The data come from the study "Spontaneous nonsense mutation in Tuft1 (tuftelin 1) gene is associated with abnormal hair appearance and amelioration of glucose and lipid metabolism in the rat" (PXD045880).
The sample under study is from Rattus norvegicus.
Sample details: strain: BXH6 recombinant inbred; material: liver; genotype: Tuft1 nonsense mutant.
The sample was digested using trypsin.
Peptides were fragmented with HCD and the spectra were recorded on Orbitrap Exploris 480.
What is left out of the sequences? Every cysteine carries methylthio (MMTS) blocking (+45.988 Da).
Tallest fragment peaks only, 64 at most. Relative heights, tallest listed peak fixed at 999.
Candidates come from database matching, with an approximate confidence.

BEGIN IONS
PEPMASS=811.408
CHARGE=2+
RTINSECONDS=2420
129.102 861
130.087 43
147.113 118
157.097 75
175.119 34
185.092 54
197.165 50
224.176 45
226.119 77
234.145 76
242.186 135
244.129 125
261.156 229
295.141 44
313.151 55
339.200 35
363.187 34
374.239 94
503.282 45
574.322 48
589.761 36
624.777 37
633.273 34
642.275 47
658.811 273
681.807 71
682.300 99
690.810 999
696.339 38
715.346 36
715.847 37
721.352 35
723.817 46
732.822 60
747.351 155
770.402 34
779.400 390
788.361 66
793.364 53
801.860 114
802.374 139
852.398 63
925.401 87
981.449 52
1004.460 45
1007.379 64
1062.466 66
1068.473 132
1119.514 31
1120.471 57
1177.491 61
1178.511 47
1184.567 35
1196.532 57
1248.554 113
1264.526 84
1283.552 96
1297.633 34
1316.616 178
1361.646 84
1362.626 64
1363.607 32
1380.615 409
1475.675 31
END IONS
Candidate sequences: {"KLPSQSEMM(+15.99)AEINK": "leaning", "KLPSQSEM(+15.99)MAEINK": "doubtful"}
The peaks do not settle the modification site.
Protein match: Flavin-containing monooxygenase 5 (Fmo5, Q8K4C0); Position in protein: 398-411; Organism: Rattus norvegicus
Peak labels under the best match: 129.102 [y1-H2O], 130.087 [y1-NH3], 147.113 [y1], 157.097 [int(PS-CO)], 185.092 [int(PS)], 224.176 [b2-H2O], 242.186 [b2], 244.129 [y2-NH3], 261.156 [y2], 295.141 [int(PSQ-H2O)], 313.151 [int(PSQ)], 374.239 [y3], 503.282 [y4], 574.322 [y5], 589.761 [y10-H2O^2], 624.777 [b11^2], 633.273 [y11-H2O^2], 642.275 [y11^2], 658.811 [y12-CH4SO^2], 681.807 [y12-H2O^2], 682.300 [y12-NH3^2], 690.810 [y12^2], 721.352 [y6], 747.351 [y13^2], 770.402 [b7], 779.400 [parent-CH4SO^2], 852.398 [y7], 981.449 [y8], 1068.473 [y9], 1119.514 [b10], 1178.511 [y10-H2O], 1184.567 [b11-CH4SO], 1196.532 [y10], 1248.554 [b11], 1283.552 [y11], 1316.616 [y12-CH4SO], 1361.646 [b12], 1362.626 [y12-H2O], 1363.607 [y12-NH3], 1380.615 [y12], 1475.675 [b13]